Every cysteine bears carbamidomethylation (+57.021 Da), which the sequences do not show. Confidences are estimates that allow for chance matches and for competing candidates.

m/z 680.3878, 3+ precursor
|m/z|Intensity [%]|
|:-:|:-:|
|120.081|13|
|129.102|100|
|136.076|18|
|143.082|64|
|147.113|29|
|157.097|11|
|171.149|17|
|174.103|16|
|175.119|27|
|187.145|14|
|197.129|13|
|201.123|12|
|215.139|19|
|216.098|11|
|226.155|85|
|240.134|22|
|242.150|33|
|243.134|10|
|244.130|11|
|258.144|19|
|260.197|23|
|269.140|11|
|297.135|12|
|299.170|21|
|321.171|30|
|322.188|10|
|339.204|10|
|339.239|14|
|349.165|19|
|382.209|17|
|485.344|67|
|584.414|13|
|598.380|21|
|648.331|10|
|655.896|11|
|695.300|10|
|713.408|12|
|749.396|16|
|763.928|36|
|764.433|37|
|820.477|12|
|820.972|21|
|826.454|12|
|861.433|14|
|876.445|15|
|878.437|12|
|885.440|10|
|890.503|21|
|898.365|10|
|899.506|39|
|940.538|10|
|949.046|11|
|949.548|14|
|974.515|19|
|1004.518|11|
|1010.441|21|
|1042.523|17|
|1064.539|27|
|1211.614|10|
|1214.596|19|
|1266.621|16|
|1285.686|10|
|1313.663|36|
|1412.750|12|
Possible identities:
#1 (carb)-VVGTITDDVRVQEVPKLK	99%
Mods: carbamylation on the N-terminus
Calculated monoisotopic mass: 2038.1423 Da
From protein: Large ribosomal subunit protein eL18 (RPL18, Q07020)
Protein's organism: Homo sapiens
Precursor neutral mass: 2038.142 Da
Assigned peaks: 129.102 is y1-H2O, 143.082 is b1, 147.113 is y1, 240.134 is internal VGT-H2O, 242.150 is b2, 258.144 is internal VGT, 260.197 is y2, 299.170 is b3, 339.239 is internal PKL, 382.209 is b4-H2O, 485.344 is y4, 584.414 is y5, 598.380 is y10++, 655.896 is y11++, 713.408 is y12++, 763.928 is y13++, 764.433 is y13++ M+1, 820.477 is y14++, 820.972 is y14++ M+1, 890.503 is y16-H2O++, 899.506 is y16++, 949.046 is y17++, 949.548 is y17++ M+1

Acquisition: The origin of the sample is Homo sapiens. MS2 fragmentation method: HCD.